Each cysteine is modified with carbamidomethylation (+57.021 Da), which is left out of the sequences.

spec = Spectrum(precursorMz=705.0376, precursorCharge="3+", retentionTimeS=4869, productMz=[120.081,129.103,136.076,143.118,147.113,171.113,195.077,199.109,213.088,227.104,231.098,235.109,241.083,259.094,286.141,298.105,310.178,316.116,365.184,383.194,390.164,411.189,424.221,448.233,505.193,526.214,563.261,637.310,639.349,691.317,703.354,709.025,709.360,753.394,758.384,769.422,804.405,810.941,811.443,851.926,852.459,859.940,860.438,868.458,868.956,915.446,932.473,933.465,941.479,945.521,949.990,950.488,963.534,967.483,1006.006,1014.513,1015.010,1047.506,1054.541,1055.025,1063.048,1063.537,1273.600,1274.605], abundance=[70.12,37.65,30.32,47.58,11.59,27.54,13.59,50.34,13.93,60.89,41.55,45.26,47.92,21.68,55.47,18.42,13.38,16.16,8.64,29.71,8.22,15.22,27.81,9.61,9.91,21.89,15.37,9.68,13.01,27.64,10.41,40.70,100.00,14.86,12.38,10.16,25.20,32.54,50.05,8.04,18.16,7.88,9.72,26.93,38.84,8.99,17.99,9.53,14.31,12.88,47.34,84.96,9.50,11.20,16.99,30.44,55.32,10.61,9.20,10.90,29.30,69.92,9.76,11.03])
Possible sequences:
  VAPLHTSGLSFAQLQDLCR (90%)
Elemental formula: C92H149N27O28S; Calculated mass: 2112.0786 Da; Precursor error: +5.8 ppm; Matched intensity: 17%; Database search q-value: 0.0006; Taxon: Pogona vitticeps; Observed mass: 2112.091 Da; Order not fixed by the main ion series: V1-A2, P3-T6, S7-S10, F11-A12, L17-R19
Annotated peaks: 120.081 (F immonium); 143.118 (a_2); 691.317 (y_5); 171.113 (b_2); 804.405 (y_6); 932.473 (y_7); 563.261 (y_4); 310.178 (b_6²⁺); 945.521 (b_10-H2O); 448.233 (y_3); 963.534 (b_10); 915.446 (y_7-NH3)

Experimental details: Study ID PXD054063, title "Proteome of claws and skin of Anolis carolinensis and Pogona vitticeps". Organisms in this study: Anolis carolinensis and Pogona vitticeps. Conditions of this sample: material: back skin. The proteins had been digested by trypsin. Fragmentation by HCD; spectra measured on Orbitrap Exploris 480.